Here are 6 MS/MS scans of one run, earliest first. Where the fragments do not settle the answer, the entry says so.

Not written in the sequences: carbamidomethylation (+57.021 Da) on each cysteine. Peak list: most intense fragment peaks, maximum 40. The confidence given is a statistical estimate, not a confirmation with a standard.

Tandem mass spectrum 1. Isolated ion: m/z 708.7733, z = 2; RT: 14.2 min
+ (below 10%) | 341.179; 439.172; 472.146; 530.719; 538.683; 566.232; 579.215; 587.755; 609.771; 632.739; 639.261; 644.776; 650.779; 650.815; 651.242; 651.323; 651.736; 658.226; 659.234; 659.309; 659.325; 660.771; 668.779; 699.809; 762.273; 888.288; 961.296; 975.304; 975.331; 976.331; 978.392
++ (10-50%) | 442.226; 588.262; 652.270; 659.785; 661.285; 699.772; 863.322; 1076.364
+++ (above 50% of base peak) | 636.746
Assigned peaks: 636.746 is y11^2, 1076.364 is y9, 659.785 is parent-H3PO4^2, 699.772 is parent-H2O^2, 442.226 is b5, 341.179 is b4, 978.392 is y9-H3PO4, 579.215 is y10-H2O^2, 888.288 is y7, 587.755 is y11-H3PO4^2, 538.683 is y9^2, 975.331 is y8, 651.242 is b12^2, 658.226 is y5, 439.172 is y8-H3PO4^2
What it could be:
  GSPVTSDDSHHT(ph)P (0.55)
  GSPVTSDDS(ph)HHTP (0.45)

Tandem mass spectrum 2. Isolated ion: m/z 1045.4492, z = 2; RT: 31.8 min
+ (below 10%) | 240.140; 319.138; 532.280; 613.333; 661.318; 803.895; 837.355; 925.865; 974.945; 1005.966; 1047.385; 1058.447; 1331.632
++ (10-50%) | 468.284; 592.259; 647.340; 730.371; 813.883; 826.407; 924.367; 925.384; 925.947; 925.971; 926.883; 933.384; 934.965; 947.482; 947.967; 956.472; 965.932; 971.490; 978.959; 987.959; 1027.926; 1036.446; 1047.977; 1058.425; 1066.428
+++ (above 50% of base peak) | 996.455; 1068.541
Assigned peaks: 1068.541 is y11, 996.455 is parent-H3PO4^2, 924.367 is b8-H3PO4, 730.371 is y7, 971.490 is y10, 1036.446 is parent-H2O^2, 837.355 is b7-H2O
What it could be:
  RTS(ph)ETSIS(ph)PPGSSIGSPNR (0.20)
  RT(ph)SETSIS(ph)PPGSSIGSPNR (0.10)
  RTSETS(ph)IS(ph)PPGSSIGSPNR (0.10)
  RTSET(ph)SIS(ph)PPGSSIGSPNR (0.10)

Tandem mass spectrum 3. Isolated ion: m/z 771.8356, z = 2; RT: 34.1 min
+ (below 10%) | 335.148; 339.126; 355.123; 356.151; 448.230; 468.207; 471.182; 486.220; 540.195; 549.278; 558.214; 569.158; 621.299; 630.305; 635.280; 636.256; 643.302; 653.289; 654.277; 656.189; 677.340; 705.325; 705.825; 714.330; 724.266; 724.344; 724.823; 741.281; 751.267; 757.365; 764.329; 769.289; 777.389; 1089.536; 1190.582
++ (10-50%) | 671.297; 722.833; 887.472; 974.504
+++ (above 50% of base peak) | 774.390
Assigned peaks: 774.390 is y6, 671.297 is b7-H3PO4, 887.472 is y7, 974.504 is y8, 1089.536 is y9, 549.278 is y4, 335.148 is y2, 558.214 is b6-H3PO4, 630.305 is y11-H3PO4^2, 751.267 is b7-H2O, 677.340 is y5, 471.182 is b5-H3PO4, 757.365 is y6-NH3, 448.230 is y3, 1190.582 is y10, 569.158 is b5, 656.189 is b6, 356.151 is b4-H3PO4
What it could be:
  GQS(ph)TDSLPQTICR (0.90)
  GQST(ph)DSLPQTICR (0.05)
Formula: C58H100N19O26PS; Monoisotopic mass: 1541.6545 Da; Backbone bonds with an ion: 9 of 12

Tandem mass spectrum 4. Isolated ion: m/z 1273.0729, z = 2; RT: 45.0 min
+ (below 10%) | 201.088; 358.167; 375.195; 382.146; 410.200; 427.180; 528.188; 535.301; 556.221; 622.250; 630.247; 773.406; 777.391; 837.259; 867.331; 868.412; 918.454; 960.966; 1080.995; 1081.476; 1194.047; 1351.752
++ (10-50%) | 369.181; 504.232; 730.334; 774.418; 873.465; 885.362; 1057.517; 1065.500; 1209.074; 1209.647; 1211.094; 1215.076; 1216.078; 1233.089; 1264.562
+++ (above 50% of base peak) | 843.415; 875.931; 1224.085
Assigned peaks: 875.931 is y15^2, 1224.085 is parent-H3PO4^2, 843.415 is y7, 1057.517 is y9, 1264.562 is parent-NH3^2, 730.334 is y6, 1065.500 is b11-H3PO4, 504.232 is y4, 358.167 is y3-NH3, 427.180 is internal PEEA, 201.088 is internal EA, 622.250 is b12-NH3^2, 375.195 is y3, 556.221 is internal PEEAE, 1080.995 is y19^2, 960.966 is y17-H3PO4^2, 1194.047 is y21^2
What it could be:
  ASPEAAST(ph)PRDPIDVDLPEEAER (0.80)
  ASPEAAS(ph)TPRDPIDVDLPEEAER (0.05)

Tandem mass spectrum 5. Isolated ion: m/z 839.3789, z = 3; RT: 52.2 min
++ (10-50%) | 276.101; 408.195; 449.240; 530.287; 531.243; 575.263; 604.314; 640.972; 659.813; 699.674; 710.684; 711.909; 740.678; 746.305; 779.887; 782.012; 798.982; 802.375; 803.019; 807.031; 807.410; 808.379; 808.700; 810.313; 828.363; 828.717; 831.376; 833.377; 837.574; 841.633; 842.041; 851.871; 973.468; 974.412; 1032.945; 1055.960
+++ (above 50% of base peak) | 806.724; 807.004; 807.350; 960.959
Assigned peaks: 806.724 is parent-H3PO4^3, 833.377 is parent-H2O^3, 1055.960 is b18-H2O^2, 802.375 is b14-H3PO4^2
What it could be:
  AKS(ph)MEGFQDLLNMRPDQSNVR (0.40)
  AKSMEGFQDLLNMRPDQS(ph)NVR (0.20)

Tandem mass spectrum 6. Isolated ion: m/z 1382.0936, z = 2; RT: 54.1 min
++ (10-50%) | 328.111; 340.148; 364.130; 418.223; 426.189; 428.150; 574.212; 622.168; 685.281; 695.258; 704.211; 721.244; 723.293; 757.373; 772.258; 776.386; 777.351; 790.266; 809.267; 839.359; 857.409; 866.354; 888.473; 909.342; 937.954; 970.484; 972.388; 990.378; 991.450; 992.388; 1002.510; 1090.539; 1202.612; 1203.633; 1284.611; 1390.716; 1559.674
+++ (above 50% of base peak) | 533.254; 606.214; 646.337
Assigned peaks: 533.254 is y5, 646.337 is y6, 606.214 is b5, 721.244 is b6, 790.266 is b7-H2O, 418.223 is y4, 888.473 is y8, 1002.510 is y9, 1202.612 is y11, 990.378 is b9-H3PO4, 704.211 is b6-NH3, 757.373 is y7-H2O, 1390.716 is y13
What it could be:
  M(ox)TNNEDSLS(ph)PTSSTLSNLELDAAEK (0.55)
  M(ox)TNNEDSLSPTS(ph)STLSNLELDAAEK (0.10)
  M(ox)TNNEDS(ph)LSPTSSTLSNLELDAAEK (0.10)

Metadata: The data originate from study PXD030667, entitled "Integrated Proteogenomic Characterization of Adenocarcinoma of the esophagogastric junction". The biological material was derived from Homo sapiens. Digestion: trypsin. Acquisition was done on autoflex.